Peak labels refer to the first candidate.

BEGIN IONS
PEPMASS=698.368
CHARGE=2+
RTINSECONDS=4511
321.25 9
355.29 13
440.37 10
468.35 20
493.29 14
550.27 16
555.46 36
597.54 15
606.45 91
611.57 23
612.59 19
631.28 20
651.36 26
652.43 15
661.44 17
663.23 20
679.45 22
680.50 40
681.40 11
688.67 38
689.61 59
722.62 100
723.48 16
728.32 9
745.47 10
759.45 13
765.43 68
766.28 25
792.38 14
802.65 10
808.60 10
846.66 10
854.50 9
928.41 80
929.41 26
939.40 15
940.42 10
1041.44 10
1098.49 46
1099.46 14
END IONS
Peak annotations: 321.25 [y2], 493.29 [y4], 651.36 [y6], 765.43 [y7], 928.41 [y8], 1041.44 [y9], 1098.49 [y10], 606.45 [y11²⁺], 355.29 [b4], 468.35 [b5], 631.28 [b6], 745.47 [b7], 728.32 [b7-NH3], 440.37 [a5], 689.61 [precursor-H2O²⁺], 766.28 [y7+i], 929.41 [y8+i], 1099.46 [y10+i]
Assignment: ALIGLYNGTTAC(+71.04)K - 0.70 / none of these - 0.30
Measured neutral mass: 1394.721 Da

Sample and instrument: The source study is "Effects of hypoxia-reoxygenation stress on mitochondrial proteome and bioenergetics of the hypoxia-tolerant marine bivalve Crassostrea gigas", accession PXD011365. Sample source (organism): Magallana gigas. Sample details: material: gill mitochondria; extract: phosphoprotein-enriched mitochondrial proteins. Protease used: trypsin. Precursor fragmentation: CID. Fragment masses are of low resolution, good to about 0.5 m/z.